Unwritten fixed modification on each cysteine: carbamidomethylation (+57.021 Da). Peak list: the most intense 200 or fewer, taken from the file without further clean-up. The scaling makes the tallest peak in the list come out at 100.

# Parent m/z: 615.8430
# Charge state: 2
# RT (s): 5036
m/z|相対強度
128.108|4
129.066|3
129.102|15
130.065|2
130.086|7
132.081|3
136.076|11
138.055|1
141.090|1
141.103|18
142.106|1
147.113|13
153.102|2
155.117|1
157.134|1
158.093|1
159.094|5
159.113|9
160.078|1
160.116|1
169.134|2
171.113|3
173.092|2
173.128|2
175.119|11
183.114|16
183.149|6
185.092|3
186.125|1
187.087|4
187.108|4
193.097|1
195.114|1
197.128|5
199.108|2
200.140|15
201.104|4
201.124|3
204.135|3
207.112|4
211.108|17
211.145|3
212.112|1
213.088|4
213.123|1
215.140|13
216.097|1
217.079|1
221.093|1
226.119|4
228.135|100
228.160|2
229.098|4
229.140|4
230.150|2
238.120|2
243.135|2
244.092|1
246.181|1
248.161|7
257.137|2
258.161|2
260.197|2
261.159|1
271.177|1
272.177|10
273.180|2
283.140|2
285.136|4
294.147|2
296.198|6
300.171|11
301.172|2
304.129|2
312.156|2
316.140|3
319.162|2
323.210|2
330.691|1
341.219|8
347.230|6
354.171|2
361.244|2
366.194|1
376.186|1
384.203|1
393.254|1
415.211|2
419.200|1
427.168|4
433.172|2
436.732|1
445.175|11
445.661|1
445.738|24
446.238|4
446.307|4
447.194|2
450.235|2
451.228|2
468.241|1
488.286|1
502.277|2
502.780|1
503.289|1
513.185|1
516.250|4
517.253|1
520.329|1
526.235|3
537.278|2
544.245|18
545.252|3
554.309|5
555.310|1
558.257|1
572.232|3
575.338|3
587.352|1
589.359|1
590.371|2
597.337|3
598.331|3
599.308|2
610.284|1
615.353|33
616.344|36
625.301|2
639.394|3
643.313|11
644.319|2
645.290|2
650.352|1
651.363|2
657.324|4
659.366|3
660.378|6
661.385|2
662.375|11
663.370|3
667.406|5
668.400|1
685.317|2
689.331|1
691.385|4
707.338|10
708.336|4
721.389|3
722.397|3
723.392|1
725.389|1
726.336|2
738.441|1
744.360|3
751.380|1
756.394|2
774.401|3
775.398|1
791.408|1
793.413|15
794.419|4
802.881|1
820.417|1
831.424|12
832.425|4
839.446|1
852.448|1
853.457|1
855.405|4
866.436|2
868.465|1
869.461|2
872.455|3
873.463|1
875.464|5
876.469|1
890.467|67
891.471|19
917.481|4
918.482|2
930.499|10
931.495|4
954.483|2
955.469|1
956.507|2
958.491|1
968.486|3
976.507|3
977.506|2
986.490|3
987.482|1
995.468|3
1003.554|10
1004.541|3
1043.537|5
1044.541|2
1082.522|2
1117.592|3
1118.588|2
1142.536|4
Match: LNLPMSEVVTK
Confidence: near certain
Calculated monoisotopic mass: 1229.6690 Da; Mass error: +2.0 ppm; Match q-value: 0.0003; Order not shown by the fragments: E7-V8
Annotated peaks: y1-H2O 129.102 | y1-NH3 130.086 | y1 147.113 | internal VT-CO 173.128 | internal VT-H2O 183.114 | internal LP-CO 183.149 | a2 200.140 | internal VT 201.124 | b2-NH3 211.108 | internal LP 211.145 | b2-NH3 isotope 212.112 | b2 228.135 | b2 isotope 229.140 | y2-H2O 230.150 | y2 248.161 | b3-H2O 323.210 | b3 341.219 | y3 347.230 | y8-H2O++ 436.732 | internal PMSE 445.175 | y8++ 445.738 | y8++ isotope 446.238 | internal MSEV 447.194 | y9++ 502.277 | y9++ isotope 502.780 | internal PMSEV 544.245 | internal PMSEV isotope 545.252 | y5 575.338 | internal PMSEVV 643.313 | internal PMSEVV isotope 644.319 | y6 662.375 | y7 793.413 | y7 isotope 794.419 | y8-H2O 872.455 | y8-H2O isotope 873.463 | y8 890.467 | y8 isotope 891.471 | y9 1003.554 | y10 1117.592 | y10 isotope 1118.588

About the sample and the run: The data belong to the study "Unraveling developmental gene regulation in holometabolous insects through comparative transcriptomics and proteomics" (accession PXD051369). Sample from Bombyx mori. Sample details: material: whole animal; time: pupa, day 3 post-pupation; stage: pupa. The proteins underwent trypsin digestion. Acquisition: HCD on Orbitrap Exploris 480.